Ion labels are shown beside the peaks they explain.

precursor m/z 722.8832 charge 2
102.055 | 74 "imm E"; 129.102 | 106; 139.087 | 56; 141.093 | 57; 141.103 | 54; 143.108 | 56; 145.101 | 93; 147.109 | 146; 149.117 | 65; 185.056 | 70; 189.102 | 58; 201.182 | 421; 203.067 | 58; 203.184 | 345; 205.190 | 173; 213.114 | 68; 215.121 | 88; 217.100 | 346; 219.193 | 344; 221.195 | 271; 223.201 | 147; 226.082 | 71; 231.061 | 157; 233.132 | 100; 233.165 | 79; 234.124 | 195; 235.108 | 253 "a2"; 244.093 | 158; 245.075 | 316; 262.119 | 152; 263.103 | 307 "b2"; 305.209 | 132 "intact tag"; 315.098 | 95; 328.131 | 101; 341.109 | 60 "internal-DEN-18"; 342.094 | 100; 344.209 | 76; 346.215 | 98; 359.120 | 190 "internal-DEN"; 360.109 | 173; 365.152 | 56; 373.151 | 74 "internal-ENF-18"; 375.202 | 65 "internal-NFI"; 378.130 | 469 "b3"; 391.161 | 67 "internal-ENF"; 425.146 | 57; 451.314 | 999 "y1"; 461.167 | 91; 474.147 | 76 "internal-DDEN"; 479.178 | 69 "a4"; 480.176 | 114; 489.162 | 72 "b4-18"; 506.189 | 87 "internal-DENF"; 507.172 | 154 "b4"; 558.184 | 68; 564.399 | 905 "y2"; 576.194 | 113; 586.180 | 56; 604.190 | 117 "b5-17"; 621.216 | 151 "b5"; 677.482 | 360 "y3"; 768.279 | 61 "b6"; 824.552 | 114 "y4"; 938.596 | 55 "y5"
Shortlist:
#1 FDDENFILK[+304.2054], probability 99%
Modified residues: an iTRAQ 8-plex tag on K9; Cleavages seen: 7 of 8; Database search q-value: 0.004; Precursor neutral mass: 1443.752 Da; Stretches of unproven order: F1-D2

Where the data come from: Organism of origin: Capra hircus. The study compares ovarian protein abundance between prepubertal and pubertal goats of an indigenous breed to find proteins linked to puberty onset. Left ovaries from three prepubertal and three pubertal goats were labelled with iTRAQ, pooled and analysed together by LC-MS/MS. Recorded for this sample: strain: Anhui white goat; material: ovary; itraq mix: prepubertal and pubertal ovaries. Proteolysis: trypsin. The mass spectrometer used for acquisition was Q Exactive HF.